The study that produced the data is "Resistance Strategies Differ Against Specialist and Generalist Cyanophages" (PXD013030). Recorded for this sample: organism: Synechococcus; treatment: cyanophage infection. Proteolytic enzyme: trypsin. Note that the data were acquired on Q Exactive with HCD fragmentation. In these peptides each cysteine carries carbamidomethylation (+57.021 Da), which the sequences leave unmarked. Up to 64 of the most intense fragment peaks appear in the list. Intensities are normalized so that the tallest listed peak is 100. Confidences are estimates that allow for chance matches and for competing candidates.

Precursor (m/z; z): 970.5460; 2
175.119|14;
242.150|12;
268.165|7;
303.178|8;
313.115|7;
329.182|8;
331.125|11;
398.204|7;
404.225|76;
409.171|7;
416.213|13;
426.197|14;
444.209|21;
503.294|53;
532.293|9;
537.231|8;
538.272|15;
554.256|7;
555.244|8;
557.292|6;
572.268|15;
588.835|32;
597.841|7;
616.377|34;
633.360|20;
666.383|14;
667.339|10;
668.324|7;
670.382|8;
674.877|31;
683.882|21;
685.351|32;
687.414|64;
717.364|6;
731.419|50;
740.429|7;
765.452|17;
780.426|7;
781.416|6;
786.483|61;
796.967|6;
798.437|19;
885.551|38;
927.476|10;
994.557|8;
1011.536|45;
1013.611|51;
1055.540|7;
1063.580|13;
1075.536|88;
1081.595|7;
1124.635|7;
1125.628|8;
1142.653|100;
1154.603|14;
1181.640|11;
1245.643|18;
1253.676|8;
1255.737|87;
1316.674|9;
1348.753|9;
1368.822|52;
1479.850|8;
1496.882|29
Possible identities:
1) GADSLQLLEQVVALVTQR (confidence 99%)
Modified residues: none; Molecular formula: C84H146N24O28; Matched intensity: 67%; Backbone bonds with an ion: 14 of 17; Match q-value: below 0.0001; Precursor neutral mass: 1939.077 Da; Order not fixed by the main ion series: G1-S4
Fragment matches:
1142.653 y10
1255.737 y11
404.225 y3
687.414 y6
786.483 y7
503.294 y4
1368.822 y12
1013.611 y9
885.551 y8
616.377 y5
685.351 b7
1496.882 y13
444.209 b5
798.437 b8
572.268 b6
426.197 b5-H2O
175.119 y1
1154.603 b11
416.213 a5
242.150 internal-LQ
331.125 b4
667.339 b7-H2O
927.476 b9
1253.676 b12
329.182 internal-SLQ
1479.850 y13-NH3
1125.628 y10-NH3
555.244 b6-NH3
670.382 y6-NH3
303.178 y2
668.324 b7-NH3
1055.540 b10
554.256 b6-H2O
740.429 y13-NH3^2
780.426 b8-H2O
1124.635 y10-H2O
313.115 b4-H2O
781.416 b8-NH3
796.967 y14-NH3^2
Probable second peptide in the scan: VPADVLAVTGASIATLLAGIPFNGPM[+15.9949]AAVR, 3+, precursor 970.21. Ions: b3 268.165, b7 666.383, b8 765.452, b11 994.557, y10 1075.536, b12 1081.595, y12 1245.643, y13 1316.674